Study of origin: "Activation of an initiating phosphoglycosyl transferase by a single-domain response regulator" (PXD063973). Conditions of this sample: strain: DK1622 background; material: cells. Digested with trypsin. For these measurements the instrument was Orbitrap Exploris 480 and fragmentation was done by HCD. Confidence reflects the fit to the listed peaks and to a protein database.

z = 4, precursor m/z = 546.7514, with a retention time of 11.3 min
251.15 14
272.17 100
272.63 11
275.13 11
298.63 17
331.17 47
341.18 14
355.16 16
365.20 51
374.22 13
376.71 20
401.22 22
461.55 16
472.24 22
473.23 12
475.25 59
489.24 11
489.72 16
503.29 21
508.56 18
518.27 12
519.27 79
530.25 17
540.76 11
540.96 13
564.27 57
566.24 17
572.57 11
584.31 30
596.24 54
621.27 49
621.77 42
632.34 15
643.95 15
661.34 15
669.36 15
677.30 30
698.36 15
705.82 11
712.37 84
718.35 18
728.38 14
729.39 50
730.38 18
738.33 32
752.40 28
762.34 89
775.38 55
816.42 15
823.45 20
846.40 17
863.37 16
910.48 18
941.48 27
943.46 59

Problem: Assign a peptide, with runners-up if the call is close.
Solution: THQNDLEEHHPAGGPYEPR (confidence 99%)

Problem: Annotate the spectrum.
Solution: 272.17 (y(2)), 762.34 (b(14)^2), 943.46 (y(9)), 564.27 (y(4)), 775.38 (y(7)), 596.24 (b(5)), 621.27 (b(10)^2), 331.17 (y(5)^2), 738.33 (y(13)^2), 401.22 (y(3)), 472.24 (y(9)^2), 508.56 (b(14)^3), 718.35 (y(6)), 846.40 (y(8)), 298.63 (b(5)^2), 530.25 (y(14)^3), 661.34 (y(5)), 540.76 (y(10)^2)
Looks chimeric with: RPTTGAPAASPEAGTVR (3+, m/z 546.95): 503.29 (y(5)), 584.31 (b(6)), 632.34 (y(6)), 729.39 (y(7)), 752.40 (b(8)), 816.42 (y(8)), 823.45 (b(9)), 910.48 (b(10))